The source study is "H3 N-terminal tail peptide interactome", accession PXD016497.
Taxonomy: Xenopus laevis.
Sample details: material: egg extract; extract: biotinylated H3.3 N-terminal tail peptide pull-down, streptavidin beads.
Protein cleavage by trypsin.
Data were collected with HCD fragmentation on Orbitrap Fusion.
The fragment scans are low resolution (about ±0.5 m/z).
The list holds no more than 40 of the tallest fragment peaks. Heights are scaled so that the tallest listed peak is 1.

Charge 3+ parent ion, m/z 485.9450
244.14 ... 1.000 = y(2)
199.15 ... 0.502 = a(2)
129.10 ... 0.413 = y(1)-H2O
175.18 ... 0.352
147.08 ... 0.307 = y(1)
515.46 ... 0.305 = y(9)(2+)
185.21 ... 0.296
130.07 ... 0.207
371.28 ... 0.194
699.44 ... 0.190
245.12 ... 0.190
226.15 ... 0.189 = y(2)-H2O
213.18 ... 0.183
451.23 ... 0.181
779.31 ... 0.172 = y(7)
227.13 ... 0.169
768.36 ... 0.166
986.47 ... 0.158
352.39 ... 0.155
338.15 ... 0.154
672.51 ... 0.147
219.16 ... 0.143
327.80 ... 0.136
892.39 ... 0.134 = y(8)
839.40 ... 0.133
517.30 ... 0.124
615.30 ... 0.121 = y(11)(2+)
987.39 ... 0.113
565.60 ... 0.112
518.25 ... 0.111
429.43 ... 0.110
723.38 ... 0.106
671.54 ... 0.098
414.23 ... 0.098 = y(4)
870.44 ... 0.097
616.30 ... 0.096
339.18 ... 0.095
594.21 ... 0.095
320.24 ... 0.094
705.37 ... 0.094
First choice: ILVTHLSYDGIPK
Certainty: 0.99
Mods: none; Formula: C68H110N16O19; Precursor error: -0.1 ppm; Intensity explained: 42%; Backbone bonds with an ion: 7 of 12